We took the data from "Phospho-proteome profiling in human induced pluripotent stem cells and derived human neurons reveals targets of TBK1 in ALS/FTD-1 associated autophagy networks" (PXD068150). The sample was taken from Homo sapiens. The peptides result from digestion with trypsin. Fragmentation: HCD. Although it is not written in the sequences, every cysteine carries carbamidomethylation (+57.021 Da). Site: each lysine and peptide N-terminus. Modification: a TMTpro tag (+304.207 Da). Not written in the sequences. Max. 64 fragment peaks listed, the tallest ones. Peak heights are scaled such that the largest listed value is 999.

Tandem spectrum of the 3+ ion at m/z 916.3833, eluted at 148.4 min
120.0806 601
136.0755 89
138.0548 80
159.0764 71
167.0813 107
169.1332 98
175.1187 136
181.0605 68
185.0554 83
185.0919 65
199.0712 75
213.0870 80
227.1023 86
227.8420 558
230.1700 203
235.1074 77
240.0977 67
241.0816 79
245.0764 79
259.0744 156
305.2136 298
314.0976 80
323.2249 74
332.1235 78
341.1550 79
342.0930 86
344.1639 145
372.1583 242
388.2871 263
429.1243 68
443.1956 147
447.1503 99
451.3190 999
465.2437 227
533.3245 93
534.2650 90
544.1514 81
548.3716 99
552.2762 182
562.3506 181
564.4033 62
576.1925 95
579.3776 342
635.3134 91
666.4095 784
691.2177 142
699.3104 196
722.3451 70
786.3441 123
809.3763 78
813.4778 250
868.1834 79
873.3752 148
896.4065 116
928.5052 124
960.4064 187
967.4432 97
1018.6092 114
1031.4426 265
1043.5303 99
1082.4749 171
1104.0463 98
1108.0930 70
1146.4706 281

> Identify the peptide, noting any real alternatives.
CSM(+15.99)SSSADFS(+79.97)DEDDFSQK
Reliability: 99%

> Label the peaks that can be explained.
y1 451.3190
y2 579.3776
y3 666.4095
y4 813.4778
y5 928.5052
y6 1043.5303
b1 465.2437
b2 552.2762
b3 699.3104
b4 786.3441
b5 873.3752
b6 960.4064
b7 1031.4426
b8 1146.4706
y2-17 562.3506
b2-18 534.2650
b3-64 635.3134
b4-64 722.3451
b5-64 809.3763
b6-64 896.4065
b7-64 967.4432
b8-64 1082.4749
int SA 159.0764
int FS 235.1074
int DE 245.0764
F immonium 120.0806
intact tag 305.2136

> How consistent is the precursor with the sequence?
Compared with the calculated m/z (916.3830), the error amounts to +0.3 ppm.

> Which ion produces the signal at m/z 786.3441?
m/z 786.3441 = b4; the first 4 residues (CSMS), charge 1+.